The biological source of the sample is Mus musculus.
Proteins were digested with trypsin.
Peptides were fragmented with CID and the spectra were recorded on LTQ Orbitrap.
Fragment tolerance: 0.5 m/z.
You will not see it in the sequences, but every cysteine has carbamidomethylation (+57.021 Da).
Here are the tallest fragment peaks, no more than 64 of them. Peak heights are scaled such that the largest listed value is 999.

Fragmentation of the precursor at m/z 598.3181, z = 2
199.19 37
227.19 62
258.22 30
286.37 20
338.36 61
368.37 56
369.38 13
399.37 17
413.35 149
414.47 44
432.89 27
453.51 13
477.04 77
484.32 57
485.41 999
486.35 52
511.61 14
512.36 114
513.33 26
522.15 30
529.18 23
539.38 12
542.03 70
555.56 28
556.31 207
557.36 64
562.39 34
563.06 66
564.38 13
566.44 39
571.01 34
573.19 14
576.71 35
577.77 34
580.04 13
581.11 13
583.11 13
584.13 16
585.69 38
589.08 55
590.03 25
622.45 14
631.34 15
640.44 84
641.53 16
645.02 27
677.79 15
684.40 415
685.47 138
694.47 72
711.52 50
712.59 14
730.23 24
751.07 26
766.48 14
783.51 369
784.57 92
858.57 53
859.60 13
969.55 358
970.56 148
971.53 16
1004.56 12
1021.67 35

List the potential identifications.
ILWVQAM[+15.9949]YR
Estimated confidence: almost certain
Close rivals: nothing close

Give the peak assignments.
[(199.19, "a2"), (227.19, "b2"), (338.36, "y2"), (413.35, "b3"), (414.47, "b3 isotope"), (485.41, "y3 or y7++"), (512.36, "b4"), (513.33, "b4 isotope"), (542.03, "y8++"), (556.31, "y4"), (557.36, "y4 isotope"), (640.44, "b5"), (641.53, "b5 isotope"), (684.40, "y5"), (685.47, "y5 isotope"), (694.47, "b6-NH3"), (711.52, "b6"), (712.59, "b6 isotope"), (783.51, "y6"), (784.57, "y6 isotope"), (858.57, "b7"), (859.60, "b7 isotope"), (969.55, "y7"), (970.56, "y7 isotope"), (1021.67, "b8")]

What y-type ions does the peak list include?
y2, y4, y5, y6, y7 and y8.

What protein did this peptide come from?
Calcium-dependent secretion activator 1 (Cadps, Q80TJ1), residues 611 to 619 (other genes whose proteins hold it: 1).

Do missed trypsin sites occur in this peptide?
None present.

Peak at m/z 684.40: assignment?
The ion observed at m/z 684.40 is y5. It represents the last 5 residues (QAMYR), charge 1+.